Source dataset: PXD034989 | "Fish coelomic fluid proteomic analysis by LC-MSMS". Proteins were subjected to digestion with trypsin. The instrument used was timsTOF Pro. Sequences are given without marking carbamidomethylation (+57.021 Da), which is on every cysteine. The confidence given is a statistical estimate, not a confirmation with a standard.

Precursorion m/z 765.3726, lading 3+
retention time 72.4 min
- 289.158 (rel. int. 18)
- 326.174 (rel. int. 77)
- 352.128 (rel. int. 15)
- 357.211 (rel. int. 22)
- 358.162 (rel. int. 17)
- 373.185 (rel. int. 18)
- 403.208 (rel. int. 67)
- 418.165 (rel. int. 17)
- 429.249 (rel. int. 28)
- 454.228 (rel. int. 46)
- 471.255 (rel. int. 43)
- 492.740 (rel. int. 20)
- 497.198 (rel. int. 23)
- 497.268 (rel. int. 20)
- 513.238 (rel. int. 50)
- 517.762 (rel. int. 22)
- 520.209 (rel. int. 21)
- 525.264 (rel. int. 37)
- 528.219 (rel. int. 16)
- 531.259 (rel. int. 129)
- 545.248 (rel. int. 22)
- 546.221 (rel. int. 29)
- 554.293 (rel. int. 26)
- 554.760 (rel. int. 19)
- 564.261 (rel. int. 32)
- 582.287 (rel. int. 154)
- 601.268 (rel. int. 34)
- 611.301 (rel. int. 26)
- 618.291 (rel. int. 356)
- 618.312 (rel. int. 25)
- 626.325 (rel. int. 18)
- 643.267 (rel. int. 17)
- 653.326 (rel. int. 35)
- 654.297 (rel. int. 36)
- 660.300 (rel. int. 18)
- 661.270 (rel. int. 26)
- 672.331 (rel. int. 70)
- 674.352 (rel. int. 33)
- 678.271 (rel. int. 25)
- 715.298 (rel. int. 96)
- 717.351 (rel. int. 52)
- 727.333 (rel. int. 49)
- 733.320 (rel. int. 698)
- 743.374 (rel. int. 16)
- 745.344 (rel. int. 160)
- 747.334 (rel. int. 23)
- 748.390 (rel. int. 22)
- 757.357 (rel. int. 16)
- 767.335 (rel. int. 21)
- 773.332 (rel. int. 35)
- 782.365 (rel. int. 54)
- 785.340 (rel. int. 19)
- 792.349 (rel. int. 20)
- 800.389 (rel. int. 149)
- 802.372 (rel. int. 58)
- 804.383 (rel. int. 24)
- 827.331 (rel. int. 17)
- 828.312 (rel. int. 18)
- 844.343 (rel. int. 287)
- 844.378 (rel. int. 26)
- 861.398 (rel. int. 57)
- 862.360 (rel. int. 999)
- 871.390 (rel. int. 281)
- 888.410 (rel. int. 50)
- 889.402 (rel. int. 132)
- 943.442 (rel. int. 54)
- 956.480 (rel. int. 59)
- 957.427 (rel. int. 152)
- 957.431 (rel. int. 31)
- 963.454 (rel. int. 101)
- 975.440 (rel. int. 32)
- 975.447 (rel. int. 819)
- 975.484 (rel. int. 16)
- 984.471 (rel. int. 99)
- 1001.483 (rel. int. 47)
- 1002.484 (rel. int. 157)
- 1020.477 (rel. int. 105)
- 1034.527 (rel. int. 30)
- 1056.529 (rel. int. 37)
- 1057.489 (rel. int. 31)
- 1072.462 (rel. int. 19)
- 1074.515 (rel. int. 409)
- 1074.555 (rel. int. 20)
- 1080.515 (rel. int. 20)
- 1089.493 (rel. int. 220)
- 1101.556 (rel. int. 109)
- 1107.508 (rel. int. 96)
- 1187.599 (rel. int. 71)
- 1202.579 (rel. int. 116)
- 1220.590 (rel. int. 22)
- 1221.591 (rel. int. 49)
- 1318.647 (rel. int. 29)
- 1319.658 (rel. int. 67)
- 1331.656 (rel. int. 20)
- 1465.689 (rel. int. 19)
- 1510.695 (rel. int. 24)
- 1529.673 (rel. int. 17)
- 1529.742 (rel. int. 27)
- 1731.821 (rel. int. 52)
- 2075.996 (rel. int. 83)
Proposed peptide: FAPLDQQYGSIVLEDSQNNR (0.99)
Monoisotopic mass: 2293.0975 Da
Precursor error: -0.7 ppm
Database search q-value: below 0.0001
Precursor neutral mass: 2293.096 Da
Order taken from the database: F1-A2, P3-L4, D5-Q6, N19-R20
Fragment matches: 289.158 y2 | 403.208 y3 | 531.259 y4 | 618.291 y5 | 733.320 y6 | 862.360 y7 | 975.447 y8 | 1074.515 y9 | 1187.599 y10 | 1331.656 y12 | 2075.996 y18 | 429.249 b4 | 672.331 b6 | 800.389 b7 | 963.454 b8 | 1020.477 b9 | 1107.508 b10 | 1220.590 b11 | 1319.658 b12 | 601.268 y5-NH3 | 358.162 y6-H2O 2+ | 844.343 y7-H2O | 957.431 y8-H2O | 1057.489 y9-NH3 | 1089.493 b10-H2O | 1202.579 b11-H2O | 357.211 int GSIV | 454.228 int PLDQ | 582.287 int PLDQQ | 745.344 int PLDQQY